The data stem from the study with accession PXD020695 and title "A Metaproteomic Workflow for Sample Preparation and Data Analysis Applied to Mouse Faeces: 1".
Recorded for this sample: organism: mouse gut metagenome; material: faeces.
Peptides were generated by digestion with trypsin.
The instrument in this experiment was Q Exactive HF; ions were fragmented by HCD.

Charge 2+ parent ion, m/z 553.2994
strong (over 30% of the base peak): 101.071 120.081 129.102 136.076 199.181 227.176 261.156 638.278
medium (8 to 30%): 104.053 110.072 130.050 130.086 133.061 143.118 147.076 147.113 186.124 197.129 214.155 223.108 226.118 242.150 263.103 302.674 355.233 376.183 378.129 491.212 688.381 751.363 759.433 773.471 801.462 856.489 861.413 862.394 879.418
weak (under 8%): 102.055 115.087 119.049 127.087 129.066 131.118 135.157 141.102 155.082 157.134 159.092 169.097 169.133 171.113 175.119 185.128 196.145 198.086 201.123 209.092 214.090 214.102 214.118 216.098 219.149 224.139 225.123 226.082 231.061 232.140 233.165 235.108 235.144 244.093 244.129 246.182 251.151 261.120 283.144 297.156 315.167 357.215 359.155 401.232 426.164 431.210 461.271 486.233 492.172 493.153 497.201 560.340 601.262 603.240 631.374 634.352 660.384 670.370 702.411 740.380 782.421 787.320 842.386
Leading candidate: LLQIFDDNK - 0.99
Formula: C50H80N12O16
Monoisotopic mass: 1104.5815 Da
Share of listed intensity explained: 58%
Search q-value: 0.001
Observed mass: 1104.584 Da
Order not fixed by the main ion series: none
Assignments: 101.07 is Imm-Q, 120.08 is Imm-F, 129.10 is y1-H2O, 130.09 is y1-NH3, 147.11 is y1, 199.18 is a2, 214.16 is internal LQ-CO, 227.18 is b2, 231.06 is internal DD, 235.11 is internal FD-CO, 242.15 is internal LQ, 244.13 is y2-NH3, 261.16 is y2, 263.10 is internal FD, 355.23 is b3, 359.16 is y3-NH3, 376.18 is y3, 378.13 is internal FDD, 431.21 is y7-H2O^2+, 491.21 is y4, 492.17 is internal FDDN, 638.28 is y5, 751.36 is y6, 861.41 is y7-H2O, 862.39 is y7-NH3, 879.42 is y7